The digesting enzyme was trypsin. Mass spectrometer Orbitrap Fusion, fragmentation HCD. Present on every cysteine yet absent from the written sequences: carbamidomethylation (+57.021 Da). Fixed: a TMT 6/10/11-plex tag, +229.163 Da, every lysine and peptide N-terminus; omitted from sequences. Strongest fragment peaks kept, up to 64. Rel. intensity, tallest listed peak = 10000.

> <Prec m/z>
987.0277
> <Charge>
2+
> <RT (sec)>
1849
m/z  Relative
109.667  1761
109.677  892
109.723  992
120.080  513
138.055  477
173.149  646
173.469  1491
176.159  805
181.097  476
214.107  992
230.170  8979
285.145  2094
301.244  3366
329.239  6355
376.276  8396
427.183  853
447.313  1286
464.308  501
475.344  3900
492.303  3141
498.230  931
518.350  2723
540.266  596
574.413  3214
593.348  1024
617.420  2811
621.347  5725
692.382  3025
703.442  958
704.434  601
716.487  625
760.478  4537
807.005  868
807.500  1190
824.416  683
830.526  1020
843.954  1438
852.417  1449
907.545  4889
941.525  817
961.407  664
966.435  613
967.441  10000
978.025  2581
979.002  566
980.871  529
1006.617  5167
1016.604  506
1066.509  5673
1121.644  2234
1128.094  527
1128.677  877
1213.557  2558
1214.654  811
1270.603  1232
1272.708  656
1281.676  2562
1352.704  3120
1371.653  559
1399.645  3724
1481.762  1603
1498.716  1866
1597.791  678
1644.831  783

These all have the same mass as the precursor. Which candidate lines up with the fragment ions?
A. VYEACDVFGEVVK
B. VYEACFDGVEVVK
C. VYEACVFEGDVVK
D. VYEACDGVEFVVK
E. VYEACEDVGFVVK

Choose A, VYEACDVFGEVVK. b and y ion matches: 22 for A, 18 for B, 16 for C, 18 for D and 16 for E.

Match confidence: very high, 99%
Ions assigned: 120.080: imm(F), 230.170: cleaved tag, 301.244: a1, 329.239: b1, 376.276: y1, 464.308: a2, 475.344: y2, 492.303: b2, 574.413: y3, 593.348: a3, 621.347: b3, 692.382: b4, 760.478: y5, 824.416: a5, 852.417: b5, 907.545: y6, 967.441: b6, 978.025: p-H2O²⁺, 1006.617: y7, 1066.509: b7, 1121.644: y8, 1270.603: b9, 1281.676: y9, 1352.704: y10, 1371.653: a10, 1399.645: b10, 1481.762: y11, 1498.716: b11, 1597.791: b12, 1644.831: y12